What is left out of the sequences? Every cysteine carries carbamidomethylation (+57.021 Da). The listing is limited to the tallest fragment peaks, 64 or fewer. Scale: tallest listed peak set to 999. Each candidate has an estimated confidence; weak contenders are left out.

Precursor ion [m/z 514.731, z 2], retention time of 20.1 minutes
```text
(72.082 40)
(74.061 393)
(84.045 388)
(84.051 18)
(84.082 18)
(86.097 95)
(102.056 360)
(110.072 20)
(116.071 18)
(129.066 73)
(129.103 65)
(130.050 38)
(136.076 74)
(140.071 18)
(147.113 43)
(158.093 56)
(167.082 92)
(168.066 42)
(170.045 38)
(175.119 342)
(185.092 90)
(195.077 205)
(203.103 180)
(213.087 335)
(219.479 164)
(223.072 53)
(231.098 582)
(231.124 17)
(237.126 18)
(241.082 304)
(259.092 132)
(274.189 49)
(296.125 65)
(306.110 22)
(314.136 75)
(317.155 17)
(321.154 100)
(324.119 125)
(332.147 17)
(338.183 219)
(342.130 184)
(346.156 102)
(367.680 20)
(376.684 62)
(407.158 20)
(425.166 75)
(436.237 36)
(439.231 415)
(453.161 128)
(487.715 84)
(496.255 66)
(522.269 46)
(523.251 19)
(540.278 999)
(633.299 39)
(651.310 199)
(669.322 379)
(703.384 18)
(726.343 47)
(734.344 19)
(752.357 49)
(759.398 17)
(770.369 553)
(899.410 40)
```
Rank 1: EETETTYR [very strong, 99%]
Modifications: none | Chemical formula: C42H65N11O19 | Theoretical neutral mass: 1027.4458 Da | Matched intensity: 72% | Bond coverage: 7 of 7 | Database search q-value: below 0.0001 | Protein's organism: Drosophila melanogaster | Residues whose order the peaks leave open: none
Annotated peaks: y1 = 175.119, y2 = 338.183, y3 = 439.231, y4 = 540.278, y5 = 669.322, y6 = 770.369, y7 = 899.410, b2 = 259.092, y1-17 = 158.093, y2-17 = 321.154, y4-18 = 522.269, y4-17 = 523.251, y5-18 = 651.310, y6-18 = 752.357, y6-18^2 = 376.684, b2-18 = 241.082, b3-18 = 342.130, a1 = 102.056, a2 = 231.098, a3 = 332.147, int(TT-18) = 185.092, int(TT) = 203.103, immonium T = 74.061, immonium E-18 = 84.045, immonium Y = 136.076

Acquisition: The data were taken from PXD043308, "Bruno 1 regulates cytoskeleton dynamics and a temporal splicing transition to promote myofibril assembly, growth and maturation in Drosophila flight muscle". Material from Drosophila melanogaster was analysed. Recorded for this sample: material: flight muscle. The proteins had been digested by trypsin. Recorded with HCD fragmentation (instrument: Q Exactive HF).